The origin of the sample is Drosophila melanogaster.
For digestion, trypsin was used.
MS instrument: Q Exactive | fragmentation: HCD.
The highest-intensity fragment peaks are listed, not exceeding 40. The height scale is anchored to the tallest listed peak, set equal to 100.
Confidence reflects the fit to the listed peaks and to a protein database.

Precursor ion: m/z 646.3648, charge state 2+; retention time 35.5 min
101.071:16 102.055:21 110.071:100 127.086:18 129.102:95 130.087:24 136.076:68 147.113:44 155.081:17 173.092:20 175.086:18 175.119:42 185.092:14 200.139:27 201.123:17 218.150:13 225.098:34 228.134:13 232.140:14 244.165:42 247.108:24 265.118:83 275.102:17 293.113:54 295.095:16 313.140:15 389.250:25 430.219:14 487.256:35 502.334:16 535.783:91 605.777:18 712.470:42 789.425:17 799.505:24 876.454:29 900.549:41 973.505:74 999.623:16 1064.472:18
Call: EYVTSPIINKK
Probability correct: 99%
PTMs: none; Molecular formula: C59H98N14O18; Calculated mass: 1290.7184 Da; Precursor mass error: -2.6 ppm; Explained intensity: 43%; Bonds covered: 7 of 10; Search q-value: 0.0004; Protein: ATP synthase subunit O, mitochondrial (ATPsynO, Q24439); Protein positions: 72-82; Protein's organism: Drosophila melanogaster; Residues whose order the peaks leave open: E1-Y2, P6-I7, N9-K10
Labelled peaks:
* 129.10 = y1-H2O
* 265.12 = a2
* 136.08 = Y immonium
* 293.11 = b2
* 147.11 = y1
* 712.47 = y6
* 900.55 = y8
* 389.25 = y3
* 130.09 = y1-NH3
* 799.51 = y7
* 102.06 = a1
* 275.10 = b2-H2O
* 502.33 = y4
* 999.62 = y9